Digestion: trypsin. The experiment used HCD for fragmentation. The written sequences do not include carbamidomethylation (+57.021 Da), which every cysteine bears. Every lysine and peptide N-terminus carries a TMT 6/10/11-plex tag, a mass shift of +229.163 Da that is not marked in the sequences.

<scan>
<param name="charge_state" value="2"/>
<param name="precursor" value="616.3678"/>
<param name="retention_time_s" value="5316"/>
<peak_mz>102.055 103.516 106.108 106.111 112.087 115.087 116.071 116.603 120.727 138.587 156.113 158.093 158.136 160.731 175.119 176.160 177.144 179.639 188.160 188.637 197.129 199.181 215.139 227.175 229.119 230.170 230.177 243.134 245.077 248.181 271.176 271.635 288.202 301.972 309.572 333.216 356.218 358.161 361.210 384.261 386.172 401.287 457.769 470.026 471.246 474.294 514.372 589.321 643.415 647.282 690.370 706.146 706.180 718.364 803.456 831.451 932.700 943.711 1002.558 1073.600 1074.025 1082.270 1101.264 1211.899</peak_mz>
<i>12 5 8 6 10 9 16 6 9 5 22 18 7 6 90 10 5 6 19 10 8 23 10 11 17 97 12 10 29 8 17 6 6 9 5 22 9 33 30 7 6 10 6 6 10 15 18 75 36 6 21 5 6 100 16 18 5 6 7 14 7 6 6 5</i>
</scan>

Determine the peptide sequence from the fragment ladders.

At charge 2+, a precursor m/z of 616.3678 gives a neutral mass of 1230.721 Da.

We read the y series from the C-terminus, starting from water plus a proton (19.018):
y1 175.119: +156.101 = R
y2 288.202: +113.083 = L/I
y3 401.287: +113.085 = L/I
y4 514.372: +113.085 = L/I
y5 643.415: +129.043 = E
The gap from the last y ion to the whole peptide (MH+) is 588.31, which corresponds to a gap of unknown composition

For the b series, read from the N-terminus and start from a proton (1.007):
b1 361.210: +360.203 = M with the terminal +229.16
b2 474.294: +113.084 = L/I
b3 589.321: +115.027 = D
b4 718.364: +129.043 = E
b5 831.451: +113.087 = L/I
The whole peptide (MH+ - H2O) lies 382.27 above the last b ion, matching a gap of unknown composition

The match is the peptide MLDEILIR. Its calculated mass is 1230.721 Da. The steps do not tell L from I, so the letters chosen there are not shown by the ladders.

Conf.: 99%
Identified fragments:
immonium E: 102.055
immonium R-17: 112.087
y1-17: 158.093
y1: 175.119
internal IL-28: 199.181
internal EI-28: 215.139
internal IL: 227.175
internal LD: 229.119
cleaved tag: 230.170
internal EI: 243.134
internal DE: 245.077
y2-17: 271.176
y2: 288.202
a1: 333.216
internal EIL: 356.218
internal LDE: 358.161
b1: 361.210
y3-17: 384.261
y3: 401.287
internal LDEI: 471.246
b2: 474.294
y4: 514.372
b3: 589.321
y5: 643.415
a4: 690.370
b4: 718.364
a5: 803.456
b5: 831.451